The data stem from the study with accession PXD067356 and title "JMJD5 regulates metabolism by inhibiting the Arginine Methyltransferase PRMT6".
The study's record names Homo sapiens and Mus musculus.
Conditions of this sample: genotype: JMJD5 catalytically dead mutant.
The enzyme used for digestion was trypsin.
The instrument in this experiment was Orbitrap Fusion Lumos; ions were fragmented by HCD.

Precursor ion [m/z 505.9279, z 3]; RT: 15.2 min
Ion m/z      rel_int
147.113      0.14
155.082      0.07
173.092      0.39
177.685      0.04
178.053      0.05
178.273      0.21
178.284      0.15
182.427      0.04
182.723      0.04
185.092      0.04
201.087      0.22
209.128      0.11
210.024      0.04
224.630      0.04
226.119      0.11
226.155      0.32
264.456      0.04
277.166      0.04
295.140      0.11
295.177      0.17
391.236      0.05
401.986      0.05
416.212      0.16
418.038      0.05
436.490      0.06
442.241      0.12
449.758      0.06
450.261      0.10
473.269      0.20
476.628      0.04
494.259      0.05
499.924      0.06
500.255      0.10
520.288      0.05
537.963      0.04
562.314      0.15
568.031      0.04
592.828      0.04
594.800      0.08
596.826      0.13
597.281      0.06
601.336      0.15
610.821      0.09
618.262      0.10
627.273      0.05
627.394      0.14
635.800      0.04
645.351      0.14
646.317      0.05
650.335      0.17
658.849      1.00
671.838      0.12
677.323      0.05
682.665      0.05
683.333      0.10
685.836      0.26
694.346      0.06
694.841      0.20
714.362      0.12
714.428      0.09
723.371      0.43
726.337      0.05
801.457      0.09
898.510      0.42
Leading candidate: KPS[Phospho]PQPSSPRQVK
Chance of being right: 0.99
Intensity explained: 32%
Cleavages seen: 9 of 12
Species: Homo sapiens
Order taken from the database: P4-Q5, P9-Q11
Peak assignments:
- 147.113: y1+
- 627.394: y5+
- 714.428: y6+
- 801.457: y7+
- 898.510: y8+
- 449.758: y8++
- 562.314: y10++
- 694.346: y12++
- 226.155: b2+
- 618.262: b5+
- 635.800: b11++
- 596.826: y11-H3PO4++
- 645.351: y12-H3PO4++
- 209.128: b2-NH3+
- 295.177: b3-H3PO4+
- 520.288: b5-H3PO4+
- 473.269: p-H3PO4+++
- 499.924: p-H2O+++
- 500.255: p-NH3+++